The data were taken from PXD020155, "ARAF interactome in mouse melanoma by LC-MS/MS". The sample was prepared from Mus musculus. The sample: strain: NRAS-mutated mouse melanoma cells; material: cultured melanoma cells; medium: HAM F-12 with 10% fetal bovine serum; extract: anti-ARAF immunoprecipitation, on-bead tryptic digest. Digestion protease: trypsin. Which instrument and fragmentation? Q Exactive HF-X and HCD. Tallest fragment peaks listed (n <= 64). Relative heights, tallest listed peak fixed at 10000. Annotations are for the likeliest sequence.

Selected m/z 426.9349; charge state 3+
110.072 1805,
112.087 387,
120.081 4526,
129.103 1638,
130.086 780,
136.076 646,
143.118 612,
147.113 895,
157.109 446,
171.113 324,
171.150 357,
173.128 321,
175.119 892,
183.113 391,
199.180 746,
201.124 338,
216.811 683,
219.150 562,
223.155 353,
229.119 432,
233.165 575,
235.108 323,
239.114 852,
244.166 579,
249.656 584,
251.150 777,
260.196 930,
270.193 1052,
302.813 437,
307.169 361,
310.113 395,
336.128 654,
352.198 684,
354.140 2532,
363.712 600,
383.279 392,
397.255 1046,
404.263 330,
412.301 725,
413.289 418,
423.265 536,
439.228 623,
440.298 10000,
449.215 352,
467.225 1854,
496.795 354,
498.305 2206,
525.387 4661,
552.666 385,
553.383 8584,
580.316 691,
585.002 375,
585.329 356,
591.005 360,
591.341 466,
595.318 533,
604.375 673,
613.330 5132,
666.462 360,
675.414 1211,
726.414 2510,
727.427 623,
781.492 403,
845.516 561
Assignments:
y1: 147.113
y2: 260.196
y3: 397.255
y4: 498.305
y4++: 249.656
y5: 613.330
y5++: 307.169
y6: 726.414
y6++: 363.712
b2: 270.193
b3: 383.279
b4: 440.298
b5: 553.383
b6: 666.462
b7: 781.492
y1-H2O: 129.103
y1-NH3: 130.086
y5-H2O: 595.318
y9-NH3++: 496.795
a4: 412.301
a5: 525.387
int LG-CO: 143.118
int LG: 171.113
int LD-CO: 201.124
int HL-CO: 223.155
int LD: 229.119
int TH: 239.114
int HL: 251.150
int DTH-H2O: 336.128
int THL: 352.198
int DTH: 354.140
int LDTH: 467.225
H immonium: 110.072
R-NH3 immonium: 112.087
Match: RILGLLDTHLK (0.99)
Calculated monoisotopic mass: 1277.7820 Da; Bonds covered: 9 of 10; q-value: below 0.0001; Source protein: Elongation factor 1-gamma (Eef1g, Q9D8N0); Location: 137-147; Taxon: Mus musculus; Residues whose order the peaks leave open: R1-I2